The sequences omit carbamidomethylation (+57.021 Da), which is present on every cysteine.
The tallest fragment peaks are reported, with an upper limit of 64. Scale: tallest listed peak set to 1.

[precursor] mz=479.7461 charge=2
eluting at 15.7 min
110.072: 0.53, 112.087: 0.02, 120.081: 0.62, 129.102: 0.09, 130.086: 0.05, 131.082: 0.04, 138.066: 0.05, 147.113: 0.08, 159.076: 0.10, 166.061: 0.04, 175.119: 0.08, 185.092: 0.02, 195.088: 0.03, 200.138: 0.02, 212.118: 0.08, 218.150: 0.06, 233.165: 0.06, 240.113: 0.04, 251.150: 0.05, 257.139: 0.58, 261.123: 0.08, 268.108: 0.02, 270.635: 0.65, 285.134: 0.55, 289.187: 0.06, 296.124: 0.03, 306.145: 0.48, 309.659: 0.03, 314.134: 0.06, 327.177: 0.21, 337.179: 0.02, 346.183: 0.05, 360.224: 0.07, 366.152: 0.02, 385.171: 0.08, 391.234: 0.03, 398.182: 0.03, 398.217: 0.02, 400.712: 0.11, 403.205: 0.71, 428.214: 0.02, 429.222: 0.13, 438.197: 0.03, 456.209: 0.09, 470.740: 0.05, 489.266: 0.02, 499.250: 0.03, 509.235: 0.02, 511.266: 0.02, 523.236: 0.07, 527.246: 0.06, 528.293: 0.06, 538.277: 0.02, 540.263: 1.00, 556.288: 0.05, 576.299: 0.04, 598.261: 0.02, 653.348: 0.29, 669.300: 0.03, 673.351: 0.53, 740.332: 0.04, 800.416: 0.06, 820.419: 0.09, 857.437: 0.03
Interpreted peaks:
- y1 +R, 175.119
- y3 +GN, 346.183
- y4 +G, 403.205
- y5 +H, 540.263
- y5++, 270.635
- y6 +I, 653.348
- y6++, 327.177
- y7 +F, 800.416
- y7++, 400.712
- y8 +G, 857.437
- y8++, 429.222
- b2 +TG, 159.076
- b3 +F, 306.145
- b5 +IH, 556.288
- y5-NH3, 523.236
- b5-H2O, 538.277
- a2, 131.082
- a5, 528.293
- parent-H2O++, 470.740
- int HG, 195.088
- int IH, 251.150
- int HGGN, 366.152
- int FIH, 398.217
- immonium H, 110.072
- immonium R-NH3, 112.087
- immonium F, 120.081
Leading candidate: TGFIHGGNR (confidence 99%)
Explained intensity: 62%
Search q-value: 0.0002
Protein: Glycogen debranching enzyme (A0A0F7SJN9)
Measured neutral mass: 957.478 Da
Order not shown by the fragments: G7-N8

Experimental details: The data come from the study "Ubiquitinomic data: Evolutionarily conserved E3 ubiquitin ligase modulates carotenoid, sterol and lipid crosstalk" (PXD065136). The biological source of the sample is Phaffia rhodozyma. The sample: strain: CBS 6938; genotype: wild type; material: cells; time: 12 h culture; extract: K-ε-GG ubiquitin remnant peptide enrichment. The peptides come from proteins digested with trypsin. Instrument used: Q Exactive HF-X. Fragmentation used: HCD.